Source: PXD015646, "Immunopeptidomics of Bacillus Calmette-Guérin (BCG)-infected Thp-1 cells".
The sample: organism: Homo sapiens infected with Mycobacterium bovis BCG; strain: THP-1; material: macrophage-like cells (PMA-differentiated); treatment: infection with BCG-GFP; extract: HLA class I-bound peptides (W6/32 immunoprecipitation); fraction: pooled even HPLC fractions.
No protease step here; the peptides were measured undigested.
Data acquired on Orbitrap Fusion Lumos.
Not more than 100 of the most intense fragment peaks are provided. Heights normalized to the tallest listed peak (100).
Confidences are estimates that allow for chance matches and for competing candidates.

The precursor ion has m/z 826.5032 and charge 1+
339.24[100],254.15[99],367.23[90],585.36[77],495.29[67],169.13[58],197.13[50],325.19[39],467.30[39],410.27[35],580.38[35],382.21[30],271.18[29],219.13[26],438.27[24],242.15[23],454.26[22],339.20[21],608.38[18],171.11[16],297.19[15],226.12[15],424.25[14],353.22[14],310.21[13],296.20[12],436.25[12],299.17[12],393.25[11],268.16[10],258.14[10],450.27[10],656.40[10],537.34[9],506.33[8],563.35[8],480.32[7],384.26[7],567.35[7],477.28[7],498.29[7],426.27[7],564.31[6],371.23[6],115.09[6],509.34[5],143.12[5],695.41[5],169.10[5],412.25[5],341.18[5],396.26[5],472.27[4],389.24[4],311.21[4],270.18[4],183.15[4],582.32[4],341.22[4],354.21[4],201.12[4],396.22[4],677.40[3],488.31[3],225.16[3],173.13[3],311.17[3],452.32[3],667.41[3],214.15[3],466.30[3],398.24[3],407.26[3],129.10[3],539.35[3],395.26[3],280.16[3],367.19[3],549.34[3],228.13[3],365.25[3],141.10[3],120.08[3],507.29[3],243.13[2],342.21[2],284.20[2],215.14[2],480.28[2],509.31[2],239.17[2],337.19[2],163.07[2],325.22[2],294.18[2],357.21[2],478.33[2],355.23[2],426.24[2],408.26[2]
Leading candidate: IGAPVGISL (99%)
Modifications: none; Formula: C38H67N9O11; Precursor mass error: -0.1 ppm; Bond coverage: 7 of 8; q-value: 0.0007; Measured neutral mass: 825.496 Da; Order not shown by the fragments: I1-G2
Matched peaks: {"internal PVG": 254.15, "internal PVGI": 367.23, "y_6": 585.36, "b_6": 495.29, "internal GAPV": 325.19, "a_6": 467.30, "a_5": 410.27, "a_7": 580.38, "y_2": 219.13, "b_5": 438.27, "b_3": 242.15, "internal PVGIS": 454.26, "b_4": 339.20, "b_7": 608.38, "b_2": 171.11, "internal GAP": 226.12, "internal APV": 268.16, "internal GIS": 258.14, "y_7": 656.40, "y_6-H2O": 567.35, "b_6-H2O": 477.28, "y_4-H2O": 371.23, "a_2": 143.12, "b_8": 695.41, "y_4": 389.24, "a_4": 311.21, "internal VGI": 270.18, "y_2-H2O": 201.12, "b_8-H2O": 677.40, "y_5": 488.31, "a_8": 667.41, "a_3": 214.15, "internal VGIS": 357.21}